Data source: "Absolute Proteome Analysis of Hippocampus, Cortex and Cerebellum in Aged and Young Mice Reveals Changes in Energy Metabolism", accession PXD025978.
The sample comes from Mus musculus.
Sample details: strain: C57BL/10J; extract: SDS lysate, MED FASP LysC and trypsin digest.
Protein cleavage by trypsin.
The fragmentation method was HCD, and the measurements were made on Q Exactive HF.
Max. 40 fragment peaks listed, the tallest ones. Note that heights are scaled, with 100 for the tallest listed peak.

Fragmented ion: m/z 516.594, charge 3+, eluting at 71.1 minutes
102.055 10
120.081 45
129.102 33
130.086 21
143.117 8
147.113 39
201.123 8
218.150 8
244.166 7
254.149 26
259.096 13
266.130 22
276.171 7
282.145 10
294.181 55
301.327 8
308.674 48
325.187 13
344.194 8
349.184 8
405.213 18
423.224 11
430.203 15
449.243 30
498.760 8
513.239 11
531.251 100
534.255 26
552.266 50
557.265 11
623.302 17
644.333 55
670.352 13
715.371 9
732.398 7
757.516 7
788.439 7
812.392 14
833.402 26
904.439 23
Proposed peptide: TGRTDIAN[-17.0265]LAEEFK, moderate
Neutral mass: 1546.760 Da
Annotation: 102.055 (imm(E)) | 120.081 (imm(F)) | 129.102 (y1-H2O) | 130.086 (y1-NH3) | 147.113 (y1) | 266.130 (b5^2) | 276.171 (y2-H2O) | 282.145 (int. IAN[-17.0265]) | 294.181 (y2) | 349.184 (b7-H2O^2) | 405.213 (y3-H2O) | 423.224 (y3) | 430.203 (int. GRTD) | 498.760 (b10^2) | 513.239 (b5-H2O) | 531.251 (b5) | 534.255 (y4-H2O) | 552.266 (y4) | 623.302 (y5) | 644.333 (b6) | 715.371 (b7) | 812.392 (b8) | 833.402 (y7) | 904.439 (y8)